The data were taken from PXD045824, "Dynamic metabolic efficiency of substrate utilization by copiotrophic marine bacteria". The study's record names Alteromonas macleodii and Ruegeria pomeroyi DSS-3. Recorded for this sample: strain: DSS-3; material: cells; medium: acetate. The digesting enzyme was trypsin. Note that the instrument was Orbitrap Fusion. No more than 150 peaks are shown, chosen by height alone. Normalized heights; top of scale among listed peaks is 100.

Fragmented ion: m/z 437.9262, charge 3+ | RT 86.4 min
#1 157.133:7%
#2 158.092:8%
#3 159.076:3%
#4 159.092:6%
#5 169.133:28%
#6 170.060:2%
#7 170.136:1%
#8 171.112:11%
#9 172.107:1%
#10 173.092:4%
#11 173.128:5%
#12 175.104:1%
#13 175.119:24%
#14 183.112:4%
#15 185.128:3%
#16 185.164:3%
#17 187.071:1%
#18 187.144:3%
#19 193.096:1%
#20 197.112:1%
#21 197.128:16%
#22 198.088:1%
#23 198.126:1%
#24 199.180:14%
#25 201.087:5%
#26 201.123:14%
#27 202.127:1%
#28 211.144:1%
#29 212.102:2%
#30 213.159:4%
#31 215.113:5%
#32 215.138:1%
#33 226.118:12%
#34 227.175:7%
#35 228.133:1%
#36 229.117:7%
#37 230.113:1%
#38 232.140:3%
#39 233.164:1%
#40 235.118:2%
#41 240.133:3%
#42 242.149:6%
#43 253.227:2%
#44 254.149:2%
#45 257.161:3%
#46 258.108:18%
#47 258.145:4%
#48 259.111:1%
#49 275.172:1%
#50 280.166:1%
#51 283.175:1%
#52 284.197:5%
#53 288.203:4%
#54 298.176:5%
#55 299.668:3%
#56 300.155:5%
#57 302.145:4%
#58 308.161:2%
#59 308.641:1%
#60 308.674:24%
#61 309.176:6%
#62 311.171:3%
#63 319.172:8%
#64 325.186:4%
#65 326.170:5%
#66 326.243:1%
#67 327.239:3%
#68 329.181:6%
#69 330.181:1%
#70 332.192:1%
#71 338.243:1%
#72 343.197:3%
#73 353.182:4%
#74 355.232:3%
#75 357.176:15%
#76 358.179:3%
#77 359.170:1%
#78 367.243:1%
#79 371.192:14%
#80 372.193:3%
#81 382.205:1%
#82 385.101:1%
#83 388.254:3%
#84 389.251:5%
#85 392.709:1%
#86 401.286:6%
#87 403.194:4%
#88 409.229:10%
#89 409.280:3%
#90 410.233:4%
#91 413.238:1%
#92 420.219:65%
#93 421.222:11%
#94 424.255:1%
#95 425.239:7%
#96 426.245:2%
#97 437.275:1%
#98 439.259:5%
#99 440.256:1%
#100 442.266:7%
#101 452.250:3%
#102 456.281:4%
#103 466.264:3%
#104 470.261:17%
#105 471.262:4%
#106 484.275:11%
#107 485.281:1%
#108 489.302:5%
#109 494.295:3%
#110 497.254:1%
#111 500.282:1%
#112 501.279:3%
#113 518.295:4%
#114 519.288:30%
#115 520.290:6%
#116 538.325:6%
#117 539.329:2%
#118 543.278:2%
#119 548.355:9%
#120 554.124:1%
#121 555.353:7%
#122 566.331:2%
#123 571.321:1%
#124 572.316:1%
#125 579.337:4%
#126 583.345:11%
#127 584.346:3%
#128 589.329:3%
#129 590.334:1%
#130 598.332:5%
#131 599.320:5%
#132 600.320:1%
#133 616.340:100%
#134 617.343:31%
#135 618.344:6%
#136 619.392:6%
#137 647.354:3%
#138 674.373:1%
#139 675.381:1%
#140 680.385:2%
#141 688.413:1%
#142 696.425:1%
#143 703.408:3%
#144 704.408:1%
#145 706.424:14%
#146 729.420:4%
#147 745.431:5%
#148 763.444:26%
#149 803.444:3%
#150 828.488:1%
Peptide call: LLGAEVIPVTSGR
Probability correct: 0.99
Mods: none | Elemental formula: C58H102N16O18 | Matched intensity: 68% | Protein: Tryptophan synthase beta chain (trpB, Q5LV94) | Residues: 162-174 | Species: Ruegeria pomeroyi | Observed mass: 1310.757 Da
Fragment assignments:
158.092	y1-NH3
169.133	internal-PV-CO
170.136	internal-PV-CO M+1
171.112	internal-LG
173.092	internal-AE-CO
173.128	internal-VT-CO
175.119	y1
183.112	internal-VT-H2O
185.164	internal-VI-CO
197.128	internal-PV
199.180	a2
201.087	internal-AE
201.123	internal-VT
202.127	internal-VT M+1
211.144	internal-IP
213.159	internal-VI
215.113	y2-NH3
227.175	b2
229.117	internal-EV
232.140	y2
242.149	internal-LGA
258.108	internal-GAE
259.111	internal-GAE M+1
280.166	internal-PVT-H2O
284.197	b3
298.176	internal-PVT
299.668	y6-H2O 2+
300.155	internal-AEV
302.145	y3-NH3
308.674	y6 2+
309.176	y6 2+ M+1
319.172	y3
327.239	a4
355.232	b4
357.176	internal-GAEV
358.179	internal-GAEV M+1
371.192	internal-LGAE
372.193	internal-LGAE M+1
403.194	y4-NH3
409.280	internal-VIPV
413.238	internal-AEVI
420.219	y4
421.222	y4 M+1
456.281	a5
466.264	b5-H2O
470.261	y9-H2O 2+
484.275	b5
485.281	b5 M+1
501.279	y5-H2O
519.288	y5
520.290	y5 M+1
583.345	b6
584.346	b6 M+1
598.332	y6-H2O
599.320	y6-NH3
600.320	y6-NH3 M+1
616.340	y6
617.343	y6 M+1
618.344	y6 M+2
696.425	b7
729.420	y7
828.488	y8